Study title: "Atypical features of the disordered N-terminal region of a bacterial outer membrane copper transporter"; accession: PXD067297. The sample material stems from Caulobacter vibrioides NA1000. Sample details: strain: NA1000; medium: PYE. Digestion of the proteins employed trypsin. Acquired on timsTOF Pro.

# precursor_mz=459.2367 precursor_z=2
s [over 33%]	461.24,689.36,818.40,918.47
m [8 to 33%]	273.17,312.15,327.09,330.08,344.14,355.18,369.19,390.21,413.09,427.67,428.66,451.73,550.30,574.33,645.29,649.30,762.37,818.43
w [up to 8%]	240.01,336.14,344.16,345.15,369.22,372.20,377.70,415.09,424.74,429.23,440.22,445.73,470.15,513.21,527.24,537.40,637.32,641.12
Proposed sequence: VEDLAGTGR, secure, 99%
Mods: none; Precursor error: -2.8 ppm; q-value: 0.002; Organism: Caulobacter vibrioides; Measured neutral mass: 916.459 Da; Order not fixed by the main ion series: G6-R9
Explained peaks: 344.14 (b3+), 372.20 (y4-H2O+), 390.21 (y4+), 461.24 (y5+), 574.33 (y6+), 689.36 (y7+), 818.40 (y8+)